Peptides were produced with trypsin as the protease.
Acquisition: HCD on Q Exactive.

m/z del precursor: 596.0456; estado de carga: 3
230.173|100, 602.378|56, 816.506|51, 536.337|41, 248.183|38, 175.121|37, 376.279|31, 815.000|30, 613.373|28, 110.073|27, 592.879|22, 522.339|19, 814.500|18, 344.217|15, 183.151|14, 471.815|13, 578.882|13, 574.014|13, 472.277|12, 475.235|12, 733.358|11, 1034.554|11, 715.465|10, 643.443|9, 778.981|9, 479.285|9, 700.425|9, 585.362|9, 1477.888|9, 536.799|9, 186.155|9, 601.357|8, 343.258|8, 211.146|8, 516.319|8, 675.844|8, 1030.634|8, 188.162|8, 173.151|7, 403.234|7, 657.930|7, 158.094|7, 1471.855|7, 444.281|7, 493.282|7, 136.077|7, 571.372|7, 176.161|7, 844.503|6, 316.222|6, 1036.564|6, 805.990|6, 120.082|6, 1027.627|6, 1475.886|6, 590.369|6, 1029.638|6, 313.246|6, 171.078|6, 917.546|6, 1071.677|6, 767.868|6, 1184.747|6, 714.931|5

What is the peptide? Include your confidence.
(tmt)-NQLK(tmt)ELPEK(tmt)
Estimated confidence: 0.99
Next best: none close

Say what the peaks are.
230.17 is whole tag; 602.38 is y3; 536.34 is b5++; 376.28 is y1; 592.88 is b6++; 344.22 is b1; 471.82 is b4++; 472.28 is b2; 715.47 is y4; 585.36 is b3; 657.93 is y7++; 444.28 is a2; 844.50 is y5; 316.22 is a1; 590.37 is precursor-NH3+++; 1071.68 is b5; 1184.75 is b6

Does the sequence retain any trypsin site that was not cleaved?
Number missed: 1, directly after K4.

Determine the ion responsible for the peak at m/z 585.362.
The signal at m/z 585.362 corresponds to b3, namely the first 3 residues (NQL), charge 1+.